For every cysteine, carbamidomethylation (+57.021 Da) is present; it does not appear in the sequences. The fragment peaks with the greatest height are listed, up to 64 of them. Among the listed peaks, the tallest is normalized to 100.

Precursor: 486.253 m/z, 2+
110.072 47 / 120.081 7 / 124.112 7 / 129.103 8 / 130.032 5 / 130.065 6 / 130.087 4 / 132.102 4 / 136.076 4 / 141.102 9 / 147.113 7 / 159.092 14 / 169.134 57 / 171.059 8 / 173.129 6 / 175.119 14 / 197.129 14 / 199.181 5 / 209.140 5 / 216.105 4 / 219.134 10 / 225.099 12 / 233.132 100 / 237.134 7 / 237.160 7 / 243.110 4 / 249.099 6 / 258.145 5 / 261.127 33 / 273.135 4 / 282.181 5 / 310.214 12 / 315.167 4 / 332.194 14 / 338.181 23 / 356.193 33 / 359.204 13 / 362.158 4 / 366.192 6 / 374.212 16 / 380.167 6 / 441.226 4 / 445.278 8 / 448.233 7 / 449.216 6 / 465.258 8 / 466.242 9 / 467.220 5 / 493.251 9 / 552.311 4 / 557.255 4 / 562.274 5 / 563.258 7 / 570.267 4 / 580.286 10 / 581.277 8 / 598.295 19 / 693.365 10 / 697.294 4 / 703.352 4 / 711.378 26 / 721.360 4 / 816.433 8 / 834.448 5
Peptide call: M[Oxidation]LLNQHSL
Match confidence: very high
Mods: oxidation on M1
Theoretical neutral mass: 970.4906 Da
Share of listed intensity explained: 55%
Protein match: [Pyruvate dehydrogenase (acetyl-transferring)] kinase isozyme 1, mitochondrial (PDK1, Q15118)
Position in protein: 193-200
Taxon: Homo sapiens
Stretches of unproven order: M1-L2, N4-Q5
Fragment matches: H immonium at 110.072; y1 at 132.102; b2-CH4SO at 197.129; y2 at 219.134; internal HS at 225.099; a2 at 233.132; internal NQ at 243.110; b2 at 261.127; b3-CH4SO at 310.214; y3-H2O at 338.181; y3 at 356.193; b3 at 374.212; internal NQH at 380.167; y4-H2O at 466.242; internal LNQH at 493.251; b5-CH4SO at 552.311; y5-H2O at 580.286; y5 at 598.295; y6-H2O at 693.365; y6 at 711.378

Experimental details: The sample is from Homo sapiens. How were the ions fragmented? By HCD.